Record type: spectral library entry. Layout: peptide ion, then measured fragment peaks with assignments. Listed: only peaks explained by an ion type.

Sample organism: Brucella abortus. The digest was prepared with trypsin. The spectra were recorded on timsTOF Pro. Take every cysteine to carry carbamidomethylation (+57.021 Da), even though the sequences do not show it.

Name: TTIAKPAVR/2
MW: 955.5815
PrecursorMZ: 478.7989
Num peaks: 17
226.157 2 int. KP
257.157 3 y2-NH3
286.179 1 int. TIA
298.177 12 b3-H2O
316.190 4 b3
345.220 2 y3
369.233 1 y7-NH3(2+)
383.229 1 b8-NH3(2+)
442.279 72 y4
553.347 3 y5-NH3
570.372 44 y5
624.384 5 y6-NH3
641.410 100 y6
754.495 45 y7
837.535 1 y8-H2O
855.540 16 y8
956.594 25 parent
Estimated confidence: 0.99

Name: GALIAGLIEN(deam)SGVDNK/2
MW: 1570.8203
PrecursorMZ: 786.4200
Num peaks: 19
242.149 38 b3
261.155 27 y2
327.241 39 a4
355.236 37 b4
376.183 29 y3
398.275 14 a5
426.269 32 b5
465.278 13 b6-H2O
483.297 19 b6
532.273 16 y5
602.270 18 y6-NH3
709.459 24 b8
734.334 65 y7
846.353 13 y8-NH3
863.374 100 y8
976.459 70 y9
1146.561 16 y11
1200.572 14 y12-NH3
1217.603 53 y12
Estimated confidence: 0.90